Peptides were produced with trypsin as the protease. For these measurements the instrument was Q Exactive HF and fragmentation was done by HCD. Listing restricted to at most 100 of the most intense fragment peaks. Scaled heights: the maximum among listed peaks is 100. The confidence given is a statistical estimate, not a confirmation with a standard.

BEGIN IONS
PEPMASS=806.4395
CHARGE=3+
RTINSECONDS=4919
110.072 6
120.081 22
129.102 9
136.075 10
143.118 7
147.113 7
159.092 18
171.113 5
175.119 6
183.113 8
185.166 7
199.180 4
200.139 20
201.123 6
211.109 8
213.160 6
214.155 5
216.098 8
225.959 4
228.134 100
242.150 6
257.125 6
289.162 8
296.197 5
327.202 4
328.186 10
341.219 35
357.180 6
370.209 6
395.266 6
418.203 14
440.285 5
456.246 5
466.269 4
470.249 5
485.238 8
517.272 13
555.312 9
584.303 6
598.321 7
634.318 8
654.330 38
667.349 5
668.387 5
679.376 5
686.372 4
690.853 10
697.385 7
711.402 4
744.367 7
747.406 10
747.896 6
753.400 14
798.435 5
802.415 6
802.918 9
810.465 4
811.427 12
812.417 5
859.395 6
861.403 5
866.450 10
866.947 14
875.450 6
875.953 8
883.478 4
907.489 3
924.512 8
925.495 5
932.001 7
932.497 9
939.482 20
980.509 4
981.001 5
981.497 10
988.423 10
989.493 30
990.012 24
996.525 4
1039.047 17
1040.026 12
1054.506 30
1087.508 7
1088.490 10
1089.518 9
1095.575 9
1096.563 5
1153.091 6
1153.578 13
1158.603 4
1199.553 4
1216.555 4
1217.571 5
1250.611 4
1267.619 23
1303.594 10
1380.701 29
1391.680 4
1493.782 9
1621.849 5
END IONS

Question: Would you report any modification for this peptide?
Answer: No modification to report.

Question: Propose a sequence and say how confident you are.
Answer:
* INIVDLQQILNVDWVHVENR - secure, 99%

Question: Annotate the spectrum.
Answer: imm(H) 110.072; imm(W) 159.092; y1 175.119; internal-IV-28 185.166; a2 200.139; b2-17 211.109; internal-IV 213.160; internal-LQ-28 214.155; b2 228.134; internal-LQ 242.150; internal-QQ 257.125; y2 289.162; internal-NIV 327.202; internal-IVD 328.186; b3 341.219; internal-LQQ 370.209; y3 418.203; b4 440.285; internal-VDLQ 456.246; y7^2+ 470.249; internal-DLQQ 485.238; y4 517.272; b5 555.312; y10^2+ 634.318; y5 654.330; b6 668.387; y11^2+ 690.853; y12^2+ 747.406; y6 753.400; y13-18^2+ 802.415; y13-17^2+ 802.918; y13^2+ 811.427; y14-18^2+ 866.450; y14-17^2+ 866.947; y14^2+ 875.450; y14^2+ 13C 875.953; b8-17 907.489; b8 924.512; y15^2+ 932.001; y15^2+ 13C 932.497; y7 939.482; y16-18^2+ 980.509; y16-17^2+ 981.001; y16-17^2+ 13C 981.497; y17^2+ 1039.047; y8 1054.506; y18^2+ 1095.575; y9 1153.578; y10-17 1250.611; y10 1267.619; y11 1380.701; y12 1493.782; y13 1621.849

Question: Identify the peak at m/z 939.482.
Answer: The peak at m/z 939.482 belongs to y7, i.e. the last 7 residues (WVHVENR), charge 1+.

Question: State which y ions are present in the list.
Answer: y1, y2, y3, y4, y5, y6, y7, y8, y9, y10, y11, y12, y13, y14, y15, y17 and y18.